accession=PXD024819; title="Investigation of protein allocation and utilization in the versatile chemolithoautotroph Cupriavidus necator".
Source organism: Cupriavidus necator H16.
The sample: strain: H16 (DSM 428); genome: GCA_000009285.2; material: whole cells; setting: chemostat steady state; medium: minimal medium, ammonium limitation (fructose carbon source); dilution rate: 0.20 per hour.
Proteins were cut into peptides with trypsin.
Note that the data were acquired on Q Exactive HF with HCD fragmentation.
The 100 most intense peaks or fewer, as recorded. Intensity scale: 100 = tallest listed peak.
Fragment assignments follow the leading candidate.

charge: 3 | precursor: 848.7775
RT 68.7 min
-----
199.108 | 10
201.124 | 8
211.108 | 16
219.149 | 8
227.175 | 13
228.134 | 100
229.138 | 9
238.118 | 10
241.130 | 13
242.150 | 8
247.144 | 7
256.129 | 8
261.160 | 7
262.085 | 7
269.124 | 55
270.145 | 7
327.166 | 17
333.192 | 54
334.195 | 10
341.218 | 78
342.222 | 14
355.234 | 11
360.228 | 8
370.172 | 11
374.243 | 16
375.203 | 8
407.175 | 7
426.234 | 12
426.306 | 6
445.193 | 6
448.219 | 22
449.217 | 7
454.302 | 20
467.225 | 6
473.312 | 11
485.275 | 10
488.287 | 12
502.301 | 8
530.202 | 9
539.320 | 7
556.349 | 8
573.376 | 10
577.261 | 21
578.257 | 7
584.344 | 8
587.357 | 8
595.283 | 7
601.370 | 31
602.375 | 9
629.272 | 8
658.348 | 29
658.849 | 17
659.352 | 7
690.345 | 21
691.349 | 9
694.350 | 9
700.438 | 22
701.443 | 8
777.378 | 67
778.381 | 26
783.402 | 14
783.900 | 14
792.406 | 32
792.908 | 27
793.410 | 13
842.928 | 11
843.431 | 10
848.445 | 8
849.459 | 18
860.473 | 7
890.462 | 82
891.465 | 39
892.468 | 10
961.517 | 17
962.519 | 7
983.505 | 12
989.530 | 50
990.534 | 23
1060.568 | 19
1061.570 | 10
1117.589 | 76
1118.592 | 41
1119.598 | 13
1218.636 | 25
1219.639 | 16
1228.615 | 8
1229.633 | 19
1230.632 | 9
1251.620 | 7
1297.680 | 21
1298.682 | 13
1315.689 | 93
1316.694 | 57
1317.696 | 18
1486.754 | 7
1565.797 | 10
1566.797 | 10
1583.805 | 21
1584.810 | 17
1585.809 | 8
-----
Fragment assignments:
333.192: y2 +WK
448.219: y3 +D
577.261: y4 +E
690.345: y5 +L
777.378: y6 +S
890.462: y7 +L
989.530: y8 +V
1060.568: y9 +A
1117.589: y10 +G
1218.636: y11 +T
1315.689: y12 +P
658.348: y12++
1486.754: y14 +GN
1583.805: y15 +P
792.406: y15++
842.928: y16++ +T
228.134: b2 +VQ
341.218: b3 +L
454.302: b4 +L
601.370: b5 +F
700.438: b6 +V
860.473: b7 +C(+57.02)
961.517: b8 +T
1229.633: b11 +PGN
1297.680: y12-H2O
1565.797: y15-H2O
783.402: y15-H2O++
211.108: b2-NH3
584.344: b5-NH3
426.306: a4
573.376: a5
199.108: internal TP
201.124: internal LS
219.149: internal FV-CO
227.175: internal LL
238.118: internal TPG-H2O
242.150: internal QL
247.144: internal FV
256.129: internal TPG
261.160: internal LF
262.085: internal C(+57.02)T
269.124: internal PGN
327.166: internal PTGA
355.234: internal QLL
360.228: internal LFV
370.172: internal TPGN
374.243: internal LLF
407.175: internal FVC(+57.02)
426.234: internal PTGAV
445.193: internal SLED
467.225: internal PGNPT
473.312: internal LLFV
502.301: internal QLLF
539.320: internal PTGAVL
229.138: b2 isotope
334.195: y2 isotope
342.222: b3 isotope
602.375: b5 isotope
658.849: y12++ isotope
659.352: y12++ 2nd isotope
691.349: y5 isotope
701.443: b6 isotope
778.381: y6 isotope
783.900: y15-H2O++ isotope
792.908: y15++ isotope
793.410: y15++ 2nd isotope
843.431: y16++ isotope
891.465: y7 isotope
892.468: y7 2nd isotope
962.519: b8 isotope
990.534: y8 isotope
1061.570: y9 isotope
1118.592: y10 isotope
1119.598: y10 2nd isotope
1219.639: y11 isotope
1230.632: b11 isotope
1298.682: y12-H2O isotope
1316.694: y12 isotope
1317.696: y12 2nd isotope
1566.797: y15-H2O isotope
1584.810: y15 isotope
1585.809: y15 2nd isotope
Leading candidate: VQLLFVC(+57.02)TPGNPTGAVLSLEDWK (very strong)
Modifications: carbamidomethylation on C7; Precursor error: +0.5 ppm; Share of listed intensity explained: 91%; Cleavages seen: 19 of 22; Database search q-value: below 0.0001; Protein: Aminotransferase, class I and II (H16_A2065, Q0KA06); Protein positions: 166-188; Residues the ladder does not order: V1-Q2, G10-N11, W22-K23